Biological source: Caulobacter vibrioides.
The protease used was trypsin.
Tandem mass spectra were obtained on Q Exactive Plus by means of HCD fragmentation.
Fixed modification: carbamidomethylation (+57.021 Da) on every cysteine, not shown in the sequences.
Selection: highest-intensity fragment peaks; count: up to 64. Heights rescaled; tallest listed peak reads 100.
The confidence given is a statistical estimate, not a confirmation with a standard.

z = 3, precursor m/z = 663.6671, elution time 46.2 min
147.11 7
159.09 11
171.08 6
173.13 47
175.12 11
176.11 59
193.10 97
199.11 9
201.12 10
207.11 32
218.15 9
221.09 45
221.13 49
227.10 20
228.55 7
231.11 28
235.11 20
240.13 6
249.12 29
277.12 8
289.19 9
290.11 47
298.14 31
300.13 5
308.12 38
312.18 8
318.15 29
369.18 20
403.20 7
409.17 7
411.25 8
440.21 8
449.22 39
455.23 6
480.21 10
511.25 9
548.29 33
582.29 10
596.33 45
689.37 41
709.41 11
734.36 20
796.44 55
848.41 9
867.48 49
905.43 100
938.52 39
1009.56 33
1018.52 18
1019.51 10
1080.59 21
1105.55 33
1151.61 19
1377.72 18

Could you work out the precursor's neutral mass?
In daltons, 1987.979, from (m/z − 1.00728) × 3.

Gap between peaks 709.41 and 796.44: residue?
The gap amounts to 87.03; the matching residue is serine (S) at residue mass 87.03.

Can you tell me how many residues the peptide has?
19 residues in total.

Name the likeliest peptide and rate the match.
FTSFEPEAAAAASLGQVHR
Estimated confidence: 99%

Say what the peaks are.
[(796.44, "y7"), (221.13, "a2"), (867.48, "y8"), (596.33, "y5"), (689.37, "y14 2+"), (938.52, "y9"), (1009.56, "y10"), (298.14, "internal-PEA"), (249.12, "b2"), (318.15, "b3-H2O"), (231.11, "b2-H2O"), (1080.59, "y11"), (369.18, "internal-PEAA"), (1377.72, "y14"), (709.41, "y6"), (175.12, "y1"), (312.18, "y2"), (440.21, "internal-PEAAA"), (411.25, "y3")]
Further peaks fit a co-eluting peptide: GYSLGNWVCAAK, charge 2, m/z 663.32; its peaks: y1 147.11, y2 218.15, b2 221.09, y3 289.19, b3 308.12, y4 449.22, y5 548.29, y6 734.36, y7 848.41, y8 905.43, y9 1018.52, y10 1105.55